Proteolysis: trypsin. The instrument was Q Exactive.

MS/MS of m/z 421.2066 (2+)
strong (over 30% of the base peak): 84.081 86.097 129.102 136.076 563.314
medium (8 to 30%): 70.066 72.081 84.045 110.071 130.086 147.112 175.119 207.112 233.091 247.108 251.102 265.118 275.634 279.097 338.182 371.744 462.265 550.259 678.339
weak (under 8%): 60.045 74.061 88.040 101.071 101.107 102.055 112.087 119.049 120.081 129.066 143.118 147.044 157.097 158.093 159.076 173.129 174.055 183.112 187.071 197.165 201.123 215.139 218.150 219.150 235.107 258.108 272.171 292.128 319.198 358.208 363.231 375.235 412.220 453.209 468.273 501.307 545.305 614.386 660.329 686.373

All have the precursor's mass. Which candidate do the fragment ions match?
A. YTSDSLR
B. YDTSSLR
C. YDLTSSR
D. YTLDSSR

The peptide is YDTSSLR (B). Matched b and y ion counts: 4 for A, 6 for B, 4 for C and 3 for D.

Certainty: 99%
Annotated peaks: 175.119 [y1] | 375.235 [y3] | 462.265 [y4] | 563.314 [y5] | 678.339 [y6] | 279.097 [b2] | 158.093 [y1-17] | 358.208 [y3-17] | 545.305 [y5-18] | 660.329 [y6-18] | 251.102 [a2] | 173.129 [internal SL-28] | 183.112 [internal SL-18] | 201.123 [internal SL] | 60.045 [imm S] | 74.061 [imm T] | 86.097 [imm L/I] | 88.040 [imm D] | 112.087 [imm R-17] | 136.076 [imm Y]